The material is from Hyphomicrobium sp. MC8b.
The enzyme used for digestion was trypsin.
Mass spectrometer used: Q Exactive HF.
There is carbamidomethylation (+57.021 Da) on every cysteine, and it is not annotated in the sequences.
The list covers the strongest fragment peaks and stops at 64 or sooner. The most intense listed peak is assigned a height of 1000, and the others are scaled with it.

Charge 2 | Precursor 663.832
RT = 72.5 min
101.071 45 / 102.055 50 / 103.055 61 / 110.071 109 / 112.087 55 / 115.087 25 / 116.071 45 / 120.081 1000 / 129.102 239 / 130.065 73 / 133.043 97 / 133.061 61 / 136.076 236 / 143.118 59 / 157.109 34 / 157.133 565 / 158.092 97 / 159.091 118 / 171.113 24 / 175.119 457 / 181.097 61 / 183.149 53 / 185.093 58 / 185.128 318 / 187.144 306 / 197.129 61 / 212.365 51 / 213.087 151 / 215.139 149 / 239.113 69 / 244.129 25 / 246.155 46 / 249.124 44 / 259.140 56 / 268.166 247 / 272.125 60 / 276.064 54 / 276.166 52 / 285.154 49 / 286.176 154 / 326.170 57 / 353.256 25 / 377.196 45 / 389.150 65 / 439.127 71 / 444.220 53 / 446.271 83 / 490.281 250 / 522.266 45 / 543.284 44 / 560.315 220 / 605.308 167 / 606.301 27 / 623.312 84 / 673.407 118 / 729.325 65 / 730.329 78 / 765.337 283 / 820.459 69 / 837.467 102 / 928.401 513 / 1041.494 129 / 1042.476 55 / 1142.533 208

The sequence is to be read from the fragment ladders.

From precursor m/z 663.832 and charge 2+, the neutral mass comes to 1325.649 Da.

From a start of water plus a proton (19.018), the y ions read from the C-terminal end:
y1 175.119: +156.101 = R
y2 246.155: +71.036 = A
y3 377.196: +131.041 = M
y4 490.281: +113.085 = L/I
y5 605.308: +115.027 = D
y6 765.337: +160.029 = C(+57.02)
y7 928.401: +163.064 = Y
y8 1041.494: +113.093 = L/I
y9 1142.533: +101.039 = T
Whole peptide (MH+) minus the last y ion: 184.12 = a gap that may be A + L/I (this step gives no order)

b fragments, read from the N-terminus, starting with one proton (1.007):
b2 185.128: +184.121 = a gap that may be A + L/I (this step gives no order)
b3 286.176: +101.048 = T

The steps fix (184.121 Da)TLYCDLMAR, where a mass stands for residues that they leave open. Read L as L or I.

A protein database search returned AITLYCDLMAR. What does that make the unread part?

184.121 = AI (calculated 184.121)
Peptide mass: 1325.647 Da (calculated).

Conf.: 99%
Peak labels: y1 175.119, y2 246.155, y3 377.196, y4 490.281, y5 605.308, y6 765.337, y7 928.401, y8 1041.494, y9 1142.533, b2 185.128, b3 286.176, y1-H2O 157.109, y1-NH3 158.092, b3-H2O 268.166, a2 157.133, int IT-CO 187.144, int IT-H2O 197.129, int IT 215.139, int CD 276.064, int CDL 389.150, int YCD 439.127, imm(R-NH3) 112.087, imm(C(cam)) 133.043, imm(Y) 136.076